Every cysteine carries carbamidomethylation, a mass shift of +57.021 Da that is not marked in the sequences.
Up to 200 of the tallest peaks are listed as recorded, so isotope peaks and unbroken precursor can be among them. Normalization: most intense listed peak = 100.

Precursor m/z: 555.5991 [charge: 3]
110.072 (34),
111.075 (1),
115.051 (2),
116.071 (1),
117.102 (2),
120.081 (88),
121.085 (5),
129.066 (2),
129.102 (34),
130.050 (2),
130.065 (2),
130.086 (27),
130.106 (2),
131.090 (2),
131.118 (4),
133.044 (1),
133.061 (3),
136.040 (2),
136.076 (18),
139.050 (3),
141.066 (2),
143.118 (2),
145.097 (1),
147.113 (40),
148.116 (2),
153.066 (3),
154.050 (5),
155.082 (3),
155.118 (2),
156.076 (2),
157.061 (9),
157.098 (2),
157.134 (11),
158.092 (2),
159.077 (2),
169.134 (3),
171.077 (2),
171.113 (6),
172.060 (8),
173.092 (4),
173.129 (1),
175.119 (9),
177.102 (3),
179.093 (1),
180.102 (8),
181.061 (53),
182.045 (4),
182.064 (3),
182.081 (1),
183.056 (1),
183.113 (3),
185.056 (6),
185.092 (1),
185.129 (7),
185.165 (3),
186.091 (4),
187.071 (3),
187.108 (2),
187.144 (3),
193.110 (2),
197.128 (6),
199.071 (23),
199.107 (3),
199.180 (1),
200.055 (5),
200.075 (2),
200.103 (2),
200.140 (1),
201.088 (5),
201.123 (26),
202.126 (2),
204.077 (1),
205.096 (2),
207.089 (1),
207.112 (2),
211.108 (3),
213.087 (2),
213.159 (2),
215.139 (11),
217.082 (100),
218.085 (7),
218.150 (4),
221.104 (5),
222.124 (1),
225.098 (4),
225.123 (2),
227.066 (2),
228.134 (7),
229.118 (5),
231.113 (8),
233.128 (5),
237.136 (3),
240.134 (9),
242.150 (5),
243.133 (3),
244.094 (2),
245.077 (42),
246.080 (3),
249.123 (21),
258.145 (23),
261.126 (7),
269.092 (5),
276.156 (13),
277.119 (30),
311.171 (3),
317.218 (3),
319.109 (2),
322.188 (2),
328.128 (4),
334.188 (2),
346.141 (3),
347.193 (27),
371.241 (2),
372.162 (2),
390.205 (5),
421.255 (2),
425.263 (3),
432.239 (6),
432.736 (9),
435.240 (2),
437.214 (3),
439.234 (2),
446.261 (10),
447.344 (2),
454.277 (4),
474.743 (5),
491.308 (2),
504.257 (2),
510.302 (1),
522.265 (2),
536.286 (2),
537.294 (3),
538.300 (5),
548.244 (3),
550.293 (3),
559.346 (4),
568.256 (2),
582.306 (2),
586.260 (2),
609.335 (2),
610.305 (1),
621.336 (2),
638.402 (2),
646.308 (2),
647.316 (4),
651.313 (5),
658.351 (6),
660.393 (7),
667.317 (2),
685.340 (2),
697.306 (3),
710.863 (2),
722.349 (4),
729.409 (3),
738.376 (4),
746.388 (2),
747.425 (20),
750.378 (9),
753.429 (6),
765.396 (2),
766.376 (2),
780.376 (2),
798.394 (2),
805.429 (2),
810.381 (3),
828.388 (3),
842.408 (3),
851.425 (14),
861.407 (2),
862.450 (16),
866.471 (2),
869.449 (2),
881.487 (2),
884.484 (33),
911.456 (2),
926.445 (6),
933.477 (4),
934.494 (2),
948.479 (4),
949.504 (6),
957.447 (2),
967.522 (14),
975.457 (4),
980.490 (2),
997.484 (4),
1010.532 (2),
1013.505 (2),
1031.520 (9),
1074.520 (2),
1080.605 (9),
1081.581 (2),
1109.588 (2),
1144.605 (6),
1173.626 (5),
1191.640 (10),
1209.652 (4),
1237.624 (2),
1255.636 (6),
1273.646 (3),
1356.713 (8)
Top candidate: DEFELM[+15.9949]HSTLVAEK [0.99]
Modifications: oxidation on M6; Chemical formula: C72H113N17O26S; Intensity explained: 54%; Bond coverage: 12 of 13; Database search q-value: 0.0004; Measured neutral mass: 1663.775 Da; Residues the ladder does not order: D1-E2
Peak assignments:
* 110.072 = Imm-H
* 111.075 = Imm-H M+1
* 120.081 = Imm-F
* 121.085 = Imm-F M+1
* 129.102 = y1-H2O
* 130.086 = y1-NH3
* 131.090 = y1-NH3 M+1
* 143.118 = int VA-CO
* 147.113 = y1
* 148.116 = y1 M+1
* 171.113 = int VA
* 173.092 = int AE-CO
* 185.165 = int LV-CO
* 187.144 = int TL-CO
* 197.128 = int TL-H2O
* 201.088 = int AE
* 207.089 = int HS-H2O
* 213.159 = int LV
* 215.139 = int TL
* 217.082 = a2
* 218.085 = a2 M+1
* 225.098 = int HS
* 225.123 = int EL-H2O
* 227.066 = b2-H2O
* 243.133 = int EL
* 245.077 = b2
* 246.080 = b2 M+1
* 249.123 = int EF-CO
* 258.145 = y2-H2O
* 261.126 = int LM[+15.9949]
* 276.156 = y2
* 277.119 = int EF
* 322.188 = y6-NH3²⁺
* 347.193 = y3
* 390.205 = int FEL
* 439.234 = int HSTL
* 446.261 = y4
* 559.346 = y5
* 660.393 = y6
* 710.863 = y12²⁺
* 729.409 = y7-H2O
* 747.425 = y7
* 766.376 = y13-H2O²⁺
* 866.471 = y8-H2O
* 884.484 = y8
* 967.522 = y9-CH4SO
* 1013.505 = y9-H2O
* 1031.520 = y9
* 1080.605 = y10-CH4SO
* 1144.605 = y10
* 1209.652 = y11-CH4SO
* 1255.636 = y11-H2O
* 1273.646 = y11
* 1356.713 = y12-CH4SO

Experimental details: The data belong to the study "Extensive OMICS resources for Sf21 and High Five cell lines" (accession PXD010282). Species listed for the study: Spodoptera frugiperda and Trichoplusia ni. Sample conditions: strain: Sf21; material: cells; extract: tryptic peptides, high pH reversed-phase prefractionated; method: MaxQuant Andromeda peak list, HCD FTMS. The proteins had been digested by trypsin. Where isotope peaks gave a fragment's charge, it was converted to its singly charged m/z.